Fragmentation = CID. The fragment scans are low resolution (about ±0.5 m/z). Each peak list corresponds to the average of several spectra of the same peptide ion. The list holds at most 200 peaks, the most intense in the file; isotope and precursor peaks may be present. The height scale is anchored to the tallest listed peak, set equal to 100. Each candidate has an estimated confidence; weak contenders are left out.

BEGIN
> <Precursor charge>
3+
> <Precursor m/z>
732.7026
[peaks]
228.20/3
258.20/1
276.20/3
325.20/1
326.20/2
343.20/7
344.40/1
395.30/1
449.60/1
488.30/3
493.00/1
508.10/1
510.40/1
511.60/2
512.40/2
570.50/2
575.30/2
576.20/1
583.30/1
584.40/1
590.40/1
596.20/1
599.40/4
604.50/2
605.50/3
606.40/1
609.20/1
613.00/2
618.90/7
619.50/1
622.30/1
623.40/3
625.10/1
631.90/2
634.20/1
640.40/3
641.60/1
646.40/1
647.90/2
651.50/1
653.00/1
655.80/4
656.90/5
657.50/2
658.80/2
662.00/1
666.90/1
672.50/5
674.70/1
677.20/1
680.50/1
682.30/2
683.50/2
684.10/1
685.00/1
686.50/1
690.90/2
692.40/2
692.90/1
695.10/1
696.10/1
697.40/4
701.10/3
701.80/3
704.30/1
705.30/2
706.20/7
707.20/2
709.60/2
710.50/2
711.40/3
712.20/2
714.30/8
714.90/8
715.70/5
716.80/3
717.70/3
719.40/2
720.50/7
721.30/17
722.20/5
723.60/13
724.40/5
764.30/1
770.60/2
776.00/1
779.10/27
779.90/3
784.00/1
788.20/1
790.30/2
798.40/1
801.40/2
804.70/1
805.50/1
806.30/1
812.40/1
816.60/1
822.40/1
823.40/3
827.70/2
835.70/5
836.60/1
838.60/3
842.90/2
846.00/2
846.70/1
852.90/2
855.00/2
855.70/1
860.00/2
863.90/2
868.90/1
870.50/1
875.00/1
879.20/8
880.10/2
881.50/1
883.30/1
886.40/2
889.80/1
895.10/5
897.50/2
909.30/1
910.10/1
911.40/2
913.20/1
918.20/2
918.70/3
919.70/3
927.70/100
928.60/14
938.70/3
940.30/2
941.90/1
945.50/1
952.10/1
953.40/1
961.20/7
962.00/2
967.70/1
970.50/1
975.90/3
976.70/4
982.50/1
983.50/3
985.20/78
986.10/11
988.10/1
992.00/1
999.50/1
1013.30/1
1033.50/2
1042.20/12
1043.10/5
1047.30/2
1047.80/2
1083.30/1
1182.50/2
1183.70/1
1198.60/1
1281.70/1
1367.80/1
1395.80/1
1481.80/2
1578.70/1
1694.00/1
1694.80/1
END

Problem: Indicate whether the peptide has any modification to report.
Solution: Nope.

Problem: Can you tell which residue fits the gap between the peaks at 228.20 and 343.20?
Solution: Measured gap 115.00 versus residue mass 115.03: a match to aspartate (D).

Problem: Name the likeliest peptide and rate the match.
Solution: LNDPSIVFLNVSNHASPDEK 0.99

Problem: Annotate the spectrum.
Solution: b2 at 228.20 | y2 at 276.20 | b3 at 343.20 | y4 at 488.30 | y5 at 575.30 | y11^2+ at 599.40 | b6-17 at 623.40 | b6 at 640.40 | b6 iso1 at 641.60 | y12^2+ at 655.80 | b7-18 at 721.30 | b7-18 iso1 at 722.20 | y14^2+ at 779.10 | y15^2+ at 835.70 | y16^2+ at 879.20 | y8 at 897.50 | y17^2+ at 927.70 | b18^2+ at 961.20 | y18^2+ at 985.20 | y19^2+ at 1042.20

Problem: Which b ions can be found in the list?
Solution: b2, b3, b6 and b18.

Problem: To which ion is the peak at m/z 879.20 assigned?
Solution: m/z 879.20 is labelled y16^2+, which refers to the last 16 residues (SIVFLNVSNHASPDEK), charge 2+.

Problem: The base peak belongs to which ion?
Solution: The ion y17^2+ gives the peak at m/z 927.70; it corresponds to the last 17 residues (PSIVFLNVSNHASPDEK), charge 2+.

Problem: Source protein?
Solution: Metaxin-1 (mtx1, Q9HE00), residues 67 to 86.